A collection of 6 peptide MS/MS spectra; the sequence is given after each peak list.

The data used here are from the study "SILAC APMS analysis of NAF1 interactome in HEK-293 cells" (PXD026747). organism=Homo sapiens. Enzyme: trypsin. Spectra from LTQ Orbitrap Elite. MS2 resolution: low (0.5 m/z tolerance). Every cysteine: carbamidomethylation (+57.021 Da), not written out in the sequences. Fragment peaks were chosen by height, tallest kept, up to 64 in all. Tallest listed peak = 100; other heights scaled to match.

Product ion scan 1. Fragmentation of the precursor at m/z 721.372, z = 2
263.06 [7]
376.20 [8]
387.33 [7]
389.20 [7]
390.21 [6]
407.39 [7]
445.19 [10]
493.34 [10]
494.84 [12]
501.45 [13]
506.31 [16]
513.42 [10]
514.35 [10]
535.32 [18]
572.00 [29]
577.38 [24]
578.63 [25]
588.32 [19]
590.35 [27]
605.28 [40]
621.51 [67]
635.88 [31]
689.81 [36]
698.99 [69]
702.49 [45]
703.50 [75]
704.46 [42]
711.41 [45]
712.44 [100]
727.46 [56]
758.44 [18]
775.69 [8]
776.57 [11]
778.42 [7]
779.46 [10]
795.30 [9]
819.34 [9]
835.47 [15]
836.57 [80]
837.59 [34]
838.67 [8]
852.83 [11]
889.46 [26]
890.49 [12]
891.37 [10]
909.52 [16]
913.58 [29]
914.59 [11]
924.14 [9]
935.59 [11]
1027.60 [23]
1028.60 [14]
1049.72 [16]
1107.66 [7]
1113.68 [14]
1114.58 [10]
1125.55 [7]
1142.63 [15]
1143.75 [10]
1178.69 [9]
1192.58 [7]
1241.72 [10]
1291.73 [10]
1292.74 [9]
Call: SIVDNWPENHVK[Label:2H(4)]
Est. probability: 99%
Elemental formula: C64H92[2H]4N18O20; Share of listed intensity explained: 30%; Order not shown by the fragments: S1-I2, P7-E8, N9-H10
Assigned peaks:
263.06 [7] [?]
376.20 [8] [?]
387.33 [7] [?]
389.20 [7] [?]
390.21 [6] [?]
407.39 [7] [?]
445.19 [10] [?]
493.34 [10] [?]
494.84 [12] [?]
501.45 [13] [y4]
506.31 [16] [?]
513.42 [10] [?]
514.35 [10] [?]
535.32 [18] [?]
572.00 [29] [y9^2]
577.38 [24] [?]
578.63 [25] [?]
588.32 [19] [?]
590.35 [27] [?]
605.28 [40] [?]
621.51 [67] [y10^2]
635.88 [31] [?]
689.81 [36] [?]
698.99 [69] [?]
702.49 [45] [?]
703.50 [75] [?]
704.46 [42] [?]
711.41 [45] [?]
712.44 [100] [p-18^2]
727.46 [56] [y6]
758.44 [18] [?]
775.69 [8] [?]
776.57 [11] [?]
778.42 [7] [?]
779.46 [10] [?]
795.30 [9] [b7-17]
819.34 [9] [?]
835.47 [15] [?]
836.57 [80] [?]
837.59 [34] [?]
838.67 [8] [?]
852.83 [11] [?]
889.46 [26] [?]
890.49 [12] [?]
891.37 [10] [?]
909.52 [16] [?]
913.58 [29] [y7]
914.59 [11] [y7 isotope]
924.14 [9] [?]
935.59 [11] [?]
1027.60 [23] [y8]
1028.60 [14] [y8 isotope]
1049.72 [16] [?]
1107.66 [7] [?]
1113.68 [14] [?]
1114.58 [10] [?]
1125.55 [7] [y9-17]
1142.63 [15] [y9]
1143.75 [10] [y9 isotope]
1178.69 [9] [?]
1192.58 [7] [b10]
1241.72 [10] [y10]
1291.73 [10] [b11]
1292.74 [9] [b11 isotope]

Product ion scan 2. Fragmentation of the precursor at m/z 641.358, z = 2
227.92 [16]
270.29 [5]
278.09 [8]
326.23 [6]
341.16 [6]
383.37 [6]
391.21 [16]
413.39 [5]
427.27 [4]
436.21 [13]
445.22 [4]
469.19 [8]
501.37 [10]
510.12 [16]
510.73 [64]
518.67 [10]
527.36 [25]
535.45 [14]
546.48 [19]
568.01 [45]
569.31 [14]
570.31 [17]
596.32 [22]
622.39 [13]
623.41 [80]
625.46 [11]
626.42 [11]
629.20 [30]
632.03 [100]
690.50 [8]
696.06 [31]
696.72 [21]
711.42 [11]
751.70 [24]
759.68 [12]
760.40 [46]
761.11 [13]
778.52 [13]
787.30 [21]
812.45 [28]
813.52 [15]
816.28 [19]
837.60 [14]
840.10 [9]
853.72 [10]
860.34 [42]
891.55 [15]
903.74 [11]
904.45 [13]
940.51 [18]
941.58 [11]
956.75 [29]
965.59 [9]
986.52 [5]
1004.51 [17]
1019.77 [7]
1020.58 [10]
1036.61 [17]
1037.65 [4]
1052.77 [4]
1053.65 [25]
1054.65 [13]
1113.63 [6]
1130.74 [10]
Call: NMAQFSVLLPR[Label:13C(6)]
Est. probability: 99%
Elemental formula: C51[13C]6H94N16O15S; Share of listed intensity explained: 26%; Order not shown by the fragments: N1-M2, S6-V7, P10-R11
Assigned peaks:
227.92 [16] [b2-18]
270.29 [5] [?]
278.09 [8] [y2]
326.23 [6] [?]
341.16 [6] [?]
383.37 [6] [?]
391.21 [16] [y3]
413.39 [5] [?]
427.27 [4] [b4-18]
436.21 [13] [?]
445.22 [4] [b4]
469.19 [8] [?]
501.37 [10] [?]
510.12 [16] [?]
510.73 [64] [?]
518.67 [10] [?]
527.36 [25] [?]
535.45 [14] [?]
546.48 [19] [?]
568.01 [45] [?]
569.31 [14] [?]
570.31 [17] [?]
596.32 [22] [?]
622.39 [13] [?]
623.41 [80] [?]
625.46 [11] [?]
626.42 [11] [?]
629.20 [30] [?]
632.03 [100] [p-18^2]
690.50 [8] [y6]
696.06 [31] [?]
696.72 [21] [?]
711.42 [11] [?]
751.70 [24] [?]
759.68 [12] [?]
760.40 [46] [b7-18]
761.11 [13] [?]
778.52 [13] [b7]
787.30 [21] [?]
812.45 [28] [?]
813.52 [15] [?]
816.28 [19] [?]
837.60 [14] [y7]
840.10 [9] [?]
853.72 [10] [?]
860.34 [42] [?]
891.55 [15] [b8]
903.74 [11] [?]
904.45 [13] [?]
940.51 [18] [?]
941.58 [11] [?]
956.75 [29] [?]
965.59 [9] [y8]
986.52 [5] [b9-18]
1004.51 [17] [b9]
1019.77 [7] [y9-17]
1020.58 [10] [?]
1036.61 [17] [y9]
1037.65 [4] [y9 isotope]
1052.77 [4] [?]
1053.65 [25] [?]
1054.65 [13] [?]
1113.63 [6] [?]
1130.74 [10] [?]

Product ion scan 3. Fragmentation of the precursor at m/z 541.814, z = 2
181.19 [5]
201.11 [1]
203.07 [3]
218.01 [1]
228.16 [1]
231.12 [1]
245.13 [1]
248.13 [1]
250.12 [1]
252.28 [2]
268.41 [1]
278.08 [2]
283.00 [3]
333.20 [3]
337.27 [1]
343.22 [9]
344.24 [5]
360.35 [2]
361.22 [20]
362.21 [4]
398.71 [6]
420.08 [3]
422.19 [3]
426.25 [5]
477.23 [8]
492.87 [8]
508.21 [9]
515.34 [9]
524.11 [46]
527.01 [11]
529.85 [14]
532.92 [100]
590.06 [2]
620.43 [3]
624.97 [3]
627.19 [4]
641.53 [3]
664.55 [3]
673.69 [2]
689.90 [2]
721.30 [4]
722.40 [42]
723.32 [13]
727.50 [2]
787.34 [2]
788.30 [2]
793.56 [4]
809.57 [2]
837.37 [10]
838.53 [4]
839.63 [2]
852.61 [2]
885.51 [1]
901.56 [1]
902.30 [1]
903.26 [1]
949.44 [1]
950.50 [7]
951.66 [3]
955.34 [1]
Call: K[Label:2H(4)]LDPAQSASR[Label:13C(6)]
Est. probability: 99%
Elemental formula: C38[13C]6H73[2H]4N15O16; Share of listed intensity explained: 54%; Order not shown by the fragments: P4-Q6, S7-S9
Assigned peaks:
181.19 [5] [y1]
201.11 [1] [?]
203.07 [3] [?]
218.01 [1] [?]
228.16 [1] [?]
231.12 [1] [?]
245.13 [1] [?]
248.13 [1] [?]
250.12 [1] [?]
252.28 [2] [?]
268.41 [1] [?]
278.08 [2] [?]
283.00 [3] [?]
333.20 [3] [a3]
337.27 [1] [?]
343.22 [9] [b3-18]
344.24 [5] [?]
360.35 [2] [?]
361.22 [20] [b3]
362.21 [4] [b3 isotope]
398.71 [6] [?]
420.08 [3] [?]
422.19 [3] [?]
426.25 [5] [y4]
477.23 [8] [?]
492.87 [8] [?]
508.21 [9] [?]
515.34 [9] [?]
524.11 [46] [?]
527.01 [11] [?]
529.85 [14] [?]
532.92 [100] [p-18^2]
590.06 [2] [?]
620.43 [3] [?]
624.97 [3] [?]
627.19 [4] [?]
641.53 [3] [?]
664.55 [3] [?]
673.69 [2] [?]
689.90 [2] [?]
721.30 [4] [?]
722.40 [42] [y7]
723.32 [13] [y7 isotope]
727.50 [2] [?]
787.34 [2] [?]
788.30 [2] [?]
793.56 [4] [?]
809.57 [2] [?]
837.37 [10] [y8]
838.53 [4] [y8 isotope]
839.63 [2] [?]
852.61 [2] [?]
885.51 [1] [?]
901.56 [1] [?]
902.30 [1] [?]
903.26 [1] [?]
949.44 [1] [?]
950.50 [7] [y9]
951.66 [3] [y9 isotope]
955.34 [1] [?]

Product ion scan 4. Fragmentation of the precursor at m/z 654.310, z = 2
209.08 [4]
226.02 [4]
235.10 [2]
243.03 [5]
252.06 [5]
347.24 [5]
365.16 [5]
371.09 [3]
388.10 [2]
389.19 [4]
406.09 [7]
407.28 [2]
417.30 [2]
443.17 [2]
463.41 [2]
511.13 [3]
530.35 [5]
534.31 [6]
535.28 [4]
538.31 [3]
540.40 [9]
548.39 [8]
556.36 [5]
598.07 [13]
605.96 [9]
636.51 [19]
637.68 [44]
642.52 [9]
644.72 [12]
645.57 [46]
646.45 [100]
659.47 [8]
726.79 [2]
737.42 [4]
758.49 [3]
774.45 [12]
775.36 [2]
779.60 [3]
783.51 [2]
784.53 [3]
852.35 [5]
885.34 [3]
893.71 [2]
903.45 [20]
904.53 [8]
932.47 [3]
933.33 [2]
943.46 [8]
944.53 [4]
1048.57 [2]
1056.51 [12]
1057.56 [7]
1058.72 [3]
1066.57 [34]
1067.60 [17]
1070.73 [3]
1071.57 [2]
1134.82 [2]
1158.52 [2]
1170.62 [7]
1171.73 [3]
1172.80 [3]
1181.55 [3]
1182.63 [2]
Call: HNLCSNACLSK[Label:2H(4)]
Est. probability: 90%
Elemental formula: C51H82[2H]4N18O18S2; Share of listed intensity explained: 20%; Order not shown by the fragments: S5-A7, C8-K11
Assigned peaks:
209.08 [4] [?]
226.02 [4] [?]
235.10 [2] [b2-17]
243.03 [5] [?]
252.06 [5] [b2]
347.24 [5] [b3-18]
365.16 [5] [b3]
371.09 [3] [?]
388.10 [2] [?]
389.19 [4] [?]
406.09 [7] [?]
407.28 [2] [?]
417.30 [2] [?]
443.17 [2] [?]
463.41 [2] [?]
511.13 [3] [y4]
530.35 [5] [?]
534.31 [6] [?]
535.28 [4] [?]
538.31 [3] [?]
540.40 [9] [?]
548.39 [8] [?]
556.36 [5] [?]
598.07 [13] [?]
605.96 [9] [?]
636.51 [19] [?]
637.68 [44] [?]
642.52 [9] [?]
644.72 [12] [?]
645.57 [46] [p-18^2]
646.45 [100] [?]
659.47 [8] [?]
726.79 [2] [?]
737.42 [4] [?]
758.49 [3] [?]
774.45 [12] [?]
775.36 [2] [?]
779.60 [3] [?]
783.51 [2] [y7]
784.53 [3] [?]
852.35 [5] [?]
885.34 [3] [?]
893.71 [2] [?]
903.45 [20] [?]
904.53 [8] [?]
932.47 [3] [?]
933.33 [2] [?]
943.46 [8] [y8]
944.53 [4] [y8 isotope]
1048.57 [2] [?]
1056.51 [12] [y9]
1057.56 [7] [y9 isotope]
1058.72 [3] [?]
1066.57 [34] [?]
1067.60 [17] [?]
1070.73 [3] [?]
1071.57 [2] [?]
1134.82 [2] [?]
1158.52 [2] [?]
1170.62 [7] [y10]
1171.73 [3] [y10 isotope]
1172.80 [3] [?]
1181.55 [3] [?]
1182.63 [2] [?]

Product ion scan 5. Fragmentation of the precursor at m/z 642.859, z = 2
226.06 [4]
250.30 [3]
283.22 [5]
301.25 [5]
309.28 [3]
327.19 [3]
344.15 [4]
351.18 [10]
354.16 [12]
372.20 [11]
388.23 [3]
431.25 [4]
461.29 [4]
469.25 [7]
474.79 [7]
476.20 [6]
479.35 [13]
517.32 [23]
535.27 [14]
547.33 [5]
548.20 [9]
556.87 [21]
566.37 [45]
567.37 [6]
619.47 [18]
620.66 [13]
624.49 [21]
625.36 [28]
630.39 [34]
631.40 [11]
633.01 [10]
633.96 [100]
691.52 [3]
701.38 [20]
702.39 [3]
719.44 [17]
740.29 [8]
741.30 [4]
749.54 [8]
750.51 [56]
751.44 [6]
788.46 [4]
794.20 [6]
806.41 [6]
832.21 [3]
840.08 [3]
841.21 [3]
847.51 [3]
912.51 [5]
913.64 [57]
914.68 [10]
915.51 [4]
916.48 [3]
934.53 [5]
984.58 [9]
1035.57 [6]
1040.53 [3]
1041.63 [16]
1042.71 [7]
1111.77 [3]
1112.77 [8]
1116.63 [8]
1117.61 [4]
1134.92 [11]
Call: ATAGAYIASQTVK[Label:2H(4)]
Est. probability: 99%
Elemental formula: C56H89[2H]4N15O19; Share of listed intensity explained: 75%; Order not shown by the fragments: A1-T2, I7-A8, V12-K13
Assigned peaks:
226.06 [4] [b3-18]
250.30 [3] [y2]
283.22 [5] [b4-18]
301.25 [5] [b4]
309.28 [3] [?]
327.19 [3] [?]
344.15 [4] [a5]
351.18 [10] [y3]
354.16 [12] [b5-18]
372.20 [11] [b5]
388.23 [3] [?]
431.25 [4] [?]
461.29 [4] [y4-18]
469.25 [7] [?]
474.79 [7] [?]
476.20 [6] [?]
479.35 [13] [y4]
517.32 [23] [b6-18]
535.27 [14] [b6]
547.33 [5] [?]
548.20 [9] [?]
556.87 [21] [y11^2]
566.37 [45] [y5]
567.37 [6] [y5 isotope]
619.47 [18] [y6-18]
620.66 [13] [?]
624.49 [21] [?]
625.36 [28] [?]
630.39 [34] [b7-18]
631.40 [11] [b7-18 isotope]
633.01 [10] [?]
633.96 [100] [p-18^2]
691.52 [3] [?]
701.38 [20] [b8-18]
702.39 [3] [b8-18 isotope]
719.44 [17] [b8]
740.29 [8] [?]
741.30 [4] [?]
749.54 [8] [?]
750.51 [56] [y7]
751.44 [6] [y7 isotope]
788.46 [4] [b9-18]
794.20 [6] [?]
806.41 [6] [b9]
832.21 [3] [?]
840.08 [3] [?]
841.21 [3] [?]
847.51 [3] [?]
912.51 [5] [?]
913.64 [57] [y8]
914.68 [10] [y8 isotope]
915.51 [4] [?]
916.48 [3] [?]
934.53 [5] [b10]
984.58 [9] [y9]
1035.57 [6] [b11]
1040.53 [3] [?]
1041.63 [16] [y10]
1042.71 [7] [y10 isotope]
1111.77 [3] [?]
1112.77 [8] [y11]
1116.63 [8] [b12-18]
1117.61 [4] [?]
1134.92 [11] [?]

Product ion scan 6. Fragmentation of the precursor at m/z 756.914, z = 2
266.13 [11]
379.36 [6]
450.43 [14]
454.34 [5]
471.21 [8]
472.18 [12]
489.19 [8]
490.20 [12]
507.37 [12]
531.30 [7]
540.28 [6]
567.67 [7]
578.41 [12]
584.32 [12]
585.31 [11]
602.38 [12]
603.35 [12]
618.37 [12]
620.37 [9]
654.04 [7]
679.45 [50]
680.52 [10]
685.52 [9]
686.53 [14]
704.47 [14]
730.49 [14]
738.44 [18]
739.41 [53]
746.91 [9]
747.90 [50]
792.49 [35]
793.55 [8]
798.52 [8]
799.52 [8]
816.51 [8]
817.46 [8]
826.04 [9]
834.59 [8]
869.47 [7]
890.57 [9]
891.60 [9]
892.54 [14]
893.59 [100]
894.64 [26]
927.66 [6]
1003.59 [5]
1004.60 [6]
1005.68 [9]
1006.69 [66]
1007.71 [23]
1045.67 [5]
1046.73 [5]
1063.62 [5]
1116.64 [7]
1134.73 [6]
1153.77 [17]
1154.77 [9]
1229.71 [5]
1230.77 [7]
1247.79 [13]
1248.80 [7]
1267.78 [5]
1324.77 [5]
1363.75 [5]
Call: STGNFLTLTQAIDK[Label:2H(4)]
Est. probability: 99%
Elemental formula: C66H105[2H]4N17O23; Share of listed intensity explained: 66%; Order not shown by the fragments: S1-T2, D13-K14
Assigned peaks:
266.13 [11] [y2]
379.36 [6] [y3]
450.43 [14] [y4]
454.34 [5] [?]
471.21 [8] [?]
472.18 [12] [?]
489.19 [8] [b5-18]
490.20 [12] [b5-17]
507.37 [12] [b5]
531.30 [7] [?]
540.28 [6] [?]
567.67 [7] [?]
578.41 [12] [y5]
584.32 [12] [?]
585.31 [11] [?]
602.38 [12] [b6-18]
603.35 [12] [?]
618.37 [12] [?]
620.37 [9] [b6]
654.04 [7] [y12-18^2]
679.45 [50] [y6]
680.52 [10] [y6 isotope]
685.52 [9] [?]
686.53 [14] [?]
704.47 [14] [b7-17 or y13-18^2]
730.49 [14] [?]
738.44 [18] [?]
739.41 [53] [?]
746.91 [9] [?]
747.90 [50] [p-18^2]
792.49 [35] [y7]
793.55 [8] [y7 isotope]
798.52 [8] [?]
799.52 [8] [?]
816.51 [8] [b8-18]
817.46 [8] [b8-17]
826.04 [9] [?]
834.59 [8] [b8]
869.47 [7] [?]
890.57 [9] [?]
891.60 [9] [?]
892.54 [14] [?]
893.59 [100] [y8]
894.64 [26] [y8 isotope]
927.66 [6] [?]
1003.59 [5] [?]
1004.60 [6] [?]
1005.68 [9] [?]
1006.69 [66] [y9]
1007.71 [23] [y9 isotope]
1045.67 [5] [b10-18]
1046.73 [5] [?]
1063.62 [5] [b10]
1116.64 [7] [b11-18]
1134.73 [6] [b11]
1153.77 [17] [y10]
1154.77 [9] [y10 isotope]
1229.71 [5] [b12-18]
1230.77 [7] [b12-17]
1247.79 [13] [b12]
1248.80 [7] [b12 isotope]
1267.78 [5] [y11]
1324.77 [5] [y12]
1363.75 [5] [?]